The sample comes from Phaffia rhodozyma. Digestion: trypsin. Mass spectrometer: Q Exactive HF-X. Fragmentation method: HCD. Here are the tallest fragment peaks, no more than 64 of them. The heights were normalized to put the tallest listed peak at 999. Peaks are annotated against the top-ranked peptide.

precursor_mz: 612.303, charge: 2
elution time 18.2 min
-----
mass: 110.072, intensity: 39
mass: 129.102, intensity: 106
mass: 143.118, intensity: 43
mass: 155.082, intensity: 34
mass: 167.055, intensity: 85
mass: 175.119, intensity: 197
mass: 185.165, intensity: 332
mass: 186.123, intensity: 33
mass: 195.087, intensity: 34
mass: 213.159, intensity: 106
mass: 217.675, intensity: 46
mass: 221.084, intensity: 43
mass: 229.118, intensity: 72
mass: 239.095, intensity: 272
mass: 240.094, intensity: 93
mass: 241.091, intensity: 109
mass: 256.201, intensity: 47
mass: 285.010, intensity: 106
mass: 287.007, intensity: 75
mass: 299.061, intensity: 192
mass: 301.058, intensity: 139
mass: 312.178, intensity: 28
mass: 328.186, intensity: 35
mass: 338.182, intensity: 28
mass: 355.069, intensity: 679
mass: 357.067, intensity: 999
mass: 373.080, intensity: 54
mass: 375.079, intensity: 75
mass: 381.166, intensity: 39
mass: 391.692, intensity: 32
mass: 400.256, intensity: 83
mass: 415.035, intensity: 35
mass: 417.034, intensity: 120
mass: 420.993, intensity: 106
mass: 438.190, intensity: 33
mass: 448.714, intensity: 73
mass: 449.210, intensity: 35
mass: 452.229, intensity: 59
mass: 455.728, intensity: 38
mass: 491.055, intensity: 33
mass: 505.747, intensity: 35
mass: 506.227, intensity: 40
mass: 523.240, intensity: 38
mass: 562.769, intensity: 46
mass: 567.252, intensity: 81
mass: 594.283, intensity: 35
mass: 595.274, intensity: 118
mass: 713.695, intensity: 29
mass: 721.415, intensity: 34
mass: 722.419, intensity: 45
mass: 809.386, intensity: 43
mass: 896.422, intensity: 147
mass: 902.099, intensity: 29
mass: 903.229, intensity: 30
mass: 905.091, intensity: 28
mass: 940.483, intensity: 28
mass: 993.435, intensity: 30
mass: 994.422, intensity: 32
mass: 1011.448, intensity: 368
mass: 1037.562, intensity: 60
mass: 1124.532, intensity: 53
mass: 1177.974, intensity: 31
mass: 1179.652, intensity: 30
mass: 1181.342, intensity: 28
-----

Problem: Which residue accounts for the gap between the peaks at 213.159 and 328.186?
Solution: Difference 115.027, in line with aspartate (D) (residue mass 115.027).

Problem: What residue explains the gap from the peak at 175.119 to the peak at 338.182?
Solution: The distance between the peaks is 163.063, which fits the residue mass of tyrosine (Y), 163.063.

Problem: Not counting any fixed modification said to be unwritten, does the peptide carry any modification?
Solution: Affirmative: a diglycine remnant of ubiquitin on K5.

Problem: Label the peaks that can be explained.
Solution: y1 +R 175.119 | y2 +Y 338.182 | y3 +N 452.229 | y4 +D 567.252 | y5 +K(+114.04) 809.386 | y6 +S 896.422 | y6 2+ 448.714 | y7 +D 1011.448 | y7 2+ 506.227 | y8 +L 1124.532 | y8 2+ 562.769 | b2 +VL 213.159 | b3 +D 328.186 | y7-H2O 993.435 | y7-NH3 994.422 | a2 185.165

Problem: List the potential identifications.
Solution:
- VLDSK(+114.04)DNYR | 99%

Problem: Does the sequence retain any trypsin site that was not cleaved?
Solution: There are none.

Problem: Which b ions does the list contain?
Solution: b2 and b3.

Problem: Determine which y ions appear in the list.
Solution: y1, y2, y3, y4, y5, y6, y7 and y8.

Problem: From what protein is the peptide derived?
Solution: Rho gtpase activation protein (A0A0F7SGV9), residues 549 to 557.